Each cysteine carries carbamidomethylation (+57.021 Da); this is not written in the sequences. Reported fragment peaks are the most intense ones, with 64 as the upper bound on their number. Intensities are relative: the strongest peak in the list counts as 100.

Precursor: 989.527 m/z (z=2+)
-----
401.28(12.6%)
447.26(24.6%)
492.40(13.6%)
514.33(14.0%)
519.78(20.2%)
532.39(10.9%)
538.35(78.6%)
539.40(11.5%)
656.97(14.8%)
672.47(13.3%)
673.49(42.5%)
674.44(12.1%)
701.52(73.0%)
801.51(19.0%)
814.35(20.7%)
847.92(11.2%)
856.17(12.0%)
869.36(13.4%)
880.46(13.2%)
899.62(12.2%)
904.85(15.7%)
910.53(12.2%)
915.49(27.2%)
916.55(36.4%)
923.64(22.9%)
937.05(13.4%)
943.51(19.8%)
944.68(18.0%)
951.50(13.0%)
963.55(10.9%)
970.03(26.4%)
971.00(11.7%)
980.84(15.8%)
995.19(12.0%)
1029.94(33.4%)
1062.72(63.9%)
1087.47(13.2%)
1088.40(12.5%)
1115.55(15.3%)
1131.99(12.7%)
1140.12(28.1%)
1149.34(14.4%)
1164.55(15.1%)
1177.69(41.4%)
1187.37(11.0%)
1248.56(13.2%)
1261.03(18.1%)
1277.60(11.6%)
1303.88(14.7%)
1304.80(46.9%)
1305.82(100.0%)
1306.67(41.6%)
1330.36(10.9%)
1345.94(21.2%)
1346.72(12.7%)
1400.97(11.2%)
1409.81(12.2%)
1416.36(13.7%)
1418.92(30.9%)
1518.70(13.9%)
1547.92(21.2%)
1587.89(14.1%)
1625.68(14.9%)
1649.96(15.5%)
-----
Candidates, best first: {"IGPYELQDFTLYHLLR": 0.99}
Chemical formula: C94H140N22O25
Intensity explained: 50%
Cleavages seen: 12 of 15
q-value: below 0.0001
From protein: Glutamine-dependent NAD(+) synthetase (nadE, A0A9X5LTA4)
Protein positions: 628-643
Observed mass: 1977.039 Da
Peaks accounted for:
- y3, 401.28
- a5, 532.39
- y4, 538.35
- y4 isotope, 539.40
- b6, 673.49
- b6 isotope, 674.44
- y5, 701.52
- b7, 801.51
- y13++, 856.17
- y14++, 904.85
- y7, 915.49
- b8, 916.55
- prec-H2O++, 980.84
- y8, 1062.72
- b10, 1164.55
- y9, 1177.69
- b11, 1277.60
- y10, 1305.82
- y10 isotope, 1306.67
- y11, 1418.92
- y12, 1547.92

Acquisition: Source species: Cutibacterium granulosum DSM 20700. The peptides come from proteins digested with trypsin. The peptide ions were fragmented by CID; the mass spectrometer was Orbitrap Fusion Lumos. Fragment masses are of low resolution, good to about 0.5 m/z.